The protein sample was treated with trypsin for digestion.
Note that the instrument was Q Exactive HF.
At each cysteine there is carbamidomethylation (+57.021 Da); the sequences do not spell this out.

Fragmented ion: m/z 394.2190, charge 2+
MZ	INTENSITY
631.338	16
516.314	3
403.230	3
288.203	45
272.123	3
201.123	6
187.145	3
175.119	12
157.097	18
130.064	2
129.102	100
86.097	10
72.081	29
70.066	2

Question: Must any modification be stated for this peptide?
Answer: No, none.

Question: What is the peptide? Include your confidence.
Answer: GVDLDLR
Confidence: good
Alternative assignments: none

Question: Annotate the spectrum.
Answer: {"imm(V)": 72.081, "imm(L/I)": 86.097, "a2": 129.102, "b2": 157.097, "y1": 175.119, "b3": 272.123, "y2": 288.203, "y3": 403.230, "y4": 516.314, "y5": 631.338}

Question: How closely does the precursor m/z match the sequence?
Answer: That is an error of -0.2 ppm, since the calculated m/z is 394.2191.

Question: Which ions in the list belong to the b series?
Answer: b2 and b3.

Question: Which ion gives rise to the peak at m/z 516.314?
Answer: Ion y4 is the peak at m/z 516.314: the last 4 residues (LDLR), charge 1+.

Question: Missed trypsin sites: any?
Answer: Zero missed sites.